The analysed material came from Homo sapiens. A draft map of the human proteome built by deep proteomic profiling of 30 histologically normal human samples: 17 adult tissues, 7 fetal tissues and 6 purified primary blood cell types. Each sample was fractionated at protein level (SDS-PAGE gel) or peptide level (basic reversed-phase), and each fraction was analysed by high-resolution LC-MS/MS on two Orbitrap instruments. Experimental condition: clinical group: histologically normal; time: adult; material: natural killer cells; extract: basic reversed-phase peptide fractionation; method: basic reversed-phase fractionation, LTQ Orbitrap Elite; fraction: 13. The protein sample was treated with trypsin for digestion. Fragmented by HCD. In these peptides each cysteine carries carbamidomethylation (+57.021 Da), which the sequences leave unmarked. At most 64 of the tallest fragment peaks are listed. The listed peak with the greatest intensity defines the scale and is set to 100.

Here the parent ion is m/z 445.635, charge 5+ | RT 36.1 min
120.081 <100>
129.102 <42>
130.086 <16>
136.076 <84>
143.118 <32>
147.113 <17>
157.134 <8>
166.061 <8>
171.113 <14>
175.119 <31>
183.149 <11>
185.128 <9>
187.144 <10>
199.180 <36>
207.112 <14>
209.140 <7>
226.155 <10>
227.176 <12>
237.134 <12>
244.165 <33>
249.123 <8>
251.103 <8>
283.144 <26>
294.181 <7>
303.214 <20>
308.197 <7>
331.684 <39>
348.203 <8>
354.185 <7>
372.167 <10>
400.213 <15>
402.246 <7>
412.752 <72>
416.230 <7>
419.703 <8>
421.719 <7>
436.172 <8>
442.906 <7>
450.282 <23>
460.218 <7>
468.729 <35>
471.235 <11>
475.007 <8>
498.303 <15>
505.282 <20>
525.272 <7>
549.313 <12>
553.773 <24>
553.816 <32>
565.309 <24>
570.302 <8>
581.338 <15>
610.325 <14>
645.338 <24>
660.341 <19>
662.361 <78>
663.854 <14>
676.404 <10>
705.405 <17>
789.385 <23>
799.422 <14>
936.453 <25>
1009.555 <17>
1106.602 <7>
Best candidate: FYSFHVVHTPPLHPDFKR, 90%
Molecular formula: C108H150N28O24; Calculated mass: 2223.1378 Da; Cleavages seen: 8 of 17; Precursor neutral mass: 2223.139 Da
Peak assignments: {"imm. F": 120.081, "imm. Y": 136.076, "y1": 175.119, "internal-HV-CO": 209.140, "internal-HV": 237.134, "internal-YS": 251.103, "a2": 283.144, "y2": 303.214, "internal-PPL": 308.197, "y5++": 331.684, "internal-PLH": 348.203, "internal-SFH": 372.167, "y6++": 400.213, "y3": 450.282, "internal-SFHV": 471.235, "y8++": 505.282, "y4": 565.309, "y5-NH3": 645.338, "y5": 662.361, "y11-H2O++": 663.854, "y6": 799.422, "y8": 1009.555, "y9": 1106.602}